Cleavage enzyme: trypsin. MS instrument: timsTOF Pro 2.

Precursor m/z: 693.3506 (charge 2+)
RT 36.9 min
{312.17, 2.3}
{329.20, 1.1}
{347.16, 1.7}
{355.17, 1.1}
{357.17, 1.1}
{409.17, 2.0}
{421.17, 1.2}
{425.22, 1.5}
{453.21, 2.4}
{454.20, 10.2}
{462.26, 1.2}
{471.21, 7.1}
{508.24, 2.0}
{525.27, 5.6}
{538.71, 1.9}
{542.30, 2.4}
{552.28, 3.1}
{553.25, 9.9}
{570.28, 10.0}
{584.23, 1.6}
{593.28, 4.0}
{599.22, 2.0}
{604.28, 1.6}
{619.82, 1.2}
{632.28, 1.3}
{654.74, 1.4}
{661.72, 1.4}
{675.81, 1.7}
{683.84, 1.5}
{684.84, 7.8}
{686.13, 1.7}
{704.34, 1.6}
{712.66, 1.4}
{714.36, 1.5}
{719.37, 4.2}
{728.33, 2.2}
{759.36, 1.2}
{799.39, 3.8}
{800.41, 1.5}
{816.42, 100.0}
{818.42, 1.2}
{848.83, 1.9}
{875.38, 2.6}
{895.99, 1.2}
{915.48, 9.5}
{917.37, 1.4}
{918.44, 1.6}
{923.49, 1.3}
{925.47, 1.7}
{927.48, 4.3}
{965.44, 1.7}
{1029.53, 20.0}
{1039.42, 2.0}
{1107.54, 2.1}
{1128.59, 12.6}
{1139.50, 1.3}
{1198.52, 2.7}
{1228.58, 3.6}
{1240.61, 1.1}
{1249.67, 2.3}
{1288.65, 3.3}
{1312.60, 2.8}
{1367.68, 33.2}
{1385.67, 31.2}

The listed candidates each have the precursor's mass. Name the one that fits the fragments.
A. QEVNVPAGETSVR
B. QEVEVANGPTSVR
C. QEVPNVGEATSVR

QEVNVPAGETSVR, choice A. How many b and y ions does each candidate match? 9 for A, 4 for B and 5 for C.

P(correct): 99%
Peak annotations: 462.26: y4 | 719.37: y7 | 816.42: y8 | 915.48: y9 | 1029.53: y10 | 1128.59: y11 | 357.17: b3 | 471.21: b4 | 570.28: b5 | 799.39: y8-NH3 | 1240.61: y12-NH3 | 453.21: b4-H2O | 454.20: b4-NH3 | 552.28: b5-H2O | 553.25: b5-NH3 | 684.84: precursor-NH3++